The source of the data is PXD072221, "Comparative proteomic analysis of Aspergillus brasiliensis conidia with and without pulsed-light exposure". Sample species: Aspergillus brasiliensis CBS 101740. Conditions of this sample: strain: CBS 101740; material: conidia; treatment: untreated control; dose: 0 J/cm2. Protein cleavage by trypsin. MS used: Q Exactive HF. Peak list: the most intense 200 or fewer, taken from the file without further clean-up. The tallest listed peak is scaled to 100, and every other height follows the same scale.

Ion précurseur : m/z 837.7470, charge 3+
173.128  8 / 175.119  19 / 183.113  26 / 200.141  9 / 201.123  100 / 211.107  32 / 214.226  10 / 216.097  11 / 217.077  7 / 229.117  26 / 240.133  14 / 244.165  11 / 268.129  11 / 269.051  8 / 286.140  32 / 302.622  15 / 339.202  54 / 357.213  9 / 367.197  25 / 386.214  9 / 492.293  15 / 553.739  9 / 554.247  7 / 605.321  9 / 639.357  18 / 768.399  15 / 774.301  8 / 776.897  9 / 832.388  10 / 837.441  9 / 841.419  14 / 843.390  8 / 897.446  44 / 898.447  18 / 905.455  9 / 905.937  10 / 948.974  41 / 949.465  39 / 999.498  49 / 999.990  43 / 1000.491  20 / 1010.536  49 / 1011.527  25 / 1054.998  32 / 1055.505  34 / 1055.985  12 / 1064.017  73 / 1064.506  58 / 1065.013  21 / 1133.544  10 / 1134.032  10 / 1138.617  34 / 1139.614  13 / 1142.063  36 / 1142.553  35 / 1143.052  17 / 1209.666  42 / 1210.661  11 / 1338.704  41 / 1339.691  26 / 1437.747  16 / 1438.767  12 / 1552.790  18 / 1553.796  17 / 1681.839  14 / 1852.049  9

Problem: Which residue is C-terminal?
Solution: It is arginine (R).

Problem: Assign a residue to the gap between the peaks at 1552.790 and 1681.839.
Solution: The gap is 129.049, which matches glutamate (E), residue mass 129.043.

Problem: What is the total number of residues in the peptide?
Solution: Peptide length = 22 residues.

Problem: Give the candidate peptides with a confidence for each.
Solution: EVGVETSQEDVEAKLEEFGFLR - 99%

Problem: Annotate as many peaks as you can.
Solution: y1 = 175.119; AK internal = 200.141; a2 = 201.123; b2-H2O = 211.107; SQ internal = 216.097; b2 = 229.117; b3-H2O = 268.129; b3 = 286.140; b4-H2O = 367.197; y4 = 492.293; y5 = 639.357; y6 = 768.399; y13²⁺ = 776.897; y14²⁺ = 841.419; y7 = 897.446; y7 iso1 = 898.447; y15²⁺ = 905.455; y16²⁺ = 948.974; y17²⁺ = 999.498; y8 = 1010.536; y18-H2O²⁺ = 1054.998; y18-H2O²⁺ iso1 = 1055.505; y18²⁺ = 1064.017; y20-NH3²⁺ = 1133.544; y9 = 1138.617; y9 iso1 = 1139.614; y20²⁺ = 1142.063; y10 = 1209.666; y10 iso1 = 1210.661; y11 = 1338.704; y12 = 1437.747; y13 = 1552.790; y13 iso1 = 1553.796; y14 = 1681.839

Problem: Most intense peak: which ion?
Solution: The ion at m/z 201.123 is a2, corresponding to the first 2 residues (EV), charge 1+, minus CO.

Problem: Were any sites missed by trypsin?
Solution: 1 left uncut: after K14.

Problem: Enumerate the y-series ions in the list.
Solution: y1, y4, y5, y6, y7, y8, y9, y10, y11, y12, y13, y14, y15, y16, y17, y18 and y20.

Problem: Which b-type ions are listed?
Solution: b2 and b3.